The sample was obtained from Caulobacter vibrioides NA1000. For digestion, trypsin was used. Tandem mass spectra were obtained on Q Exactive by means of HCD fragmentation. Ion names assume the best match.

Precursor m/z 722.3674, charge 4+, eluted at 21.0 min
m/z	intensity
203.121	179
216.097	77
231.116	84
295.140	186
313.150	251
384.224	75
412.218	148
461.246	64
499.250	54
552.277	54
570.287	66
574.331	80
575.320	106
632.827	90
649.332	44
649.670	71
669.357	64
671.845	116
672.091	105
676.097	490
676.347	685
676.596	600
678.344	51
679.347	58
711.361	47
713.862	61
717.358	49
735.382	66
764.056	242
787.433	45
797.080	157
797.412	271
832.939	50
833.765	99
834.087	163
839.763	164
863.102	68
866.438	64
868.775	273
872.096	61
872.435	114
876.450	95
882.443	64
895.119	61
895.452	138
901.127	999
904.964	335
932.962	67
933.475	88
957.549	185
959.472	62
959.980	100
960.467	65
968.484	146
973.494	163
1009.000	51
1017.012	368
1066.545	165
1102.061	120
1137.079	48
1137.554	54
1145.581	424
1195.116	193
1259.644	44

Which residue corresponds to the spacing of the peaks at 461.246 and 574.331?
The separation is 113.085, consistent with leucine or isoleucine (L/I) at residue mass 113.084.

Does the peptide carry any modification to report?
No reportable modification.

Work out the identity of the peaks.
y4 at 461.246 | y5 +I at 574.331 | y7 +NV at 787.433 | y9 +GI at 957.549 | y15^2 at 832.939 | y16^2 +S at 876.450 | y17^2 +G at 904.964 | y18^2 +H at 973.494 | y18^3 at 649.332 | y19^2 +S at 1017.012 | y19^3 at 678.344 | y20^2 +V at 1066.545 | y20^3 at 711.361 | y21^2 +A at 1102.061 | y22^2 +S at 1145.581 | y22^3 at 764.056 | y23^2 +V at 1195.116 | y23^3 at 797.080 | y24^3 +Q at 839.763 | y25^3 +S at 868.775 | y26^3 +P at 901.127 | y26^4 at 676.097 | internal SQ at 216.097 | internal QPS-H2O at 295.140 | internal QPS at 313.150 | internal GINV at 384.224 | internal PSQV at 412.218 | internal PSQVS at 499.250 | internal PSQVSA at 570.287 | y18^3 isotope at 649.670 | y26^4 isotope at 676.347 | y26^4 2nd isotope at 676.596 | y23^3 isotope at 797.412

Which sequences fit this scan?
  GQPSQVSAVSHGSSTTRFDGINVINTAR [confident]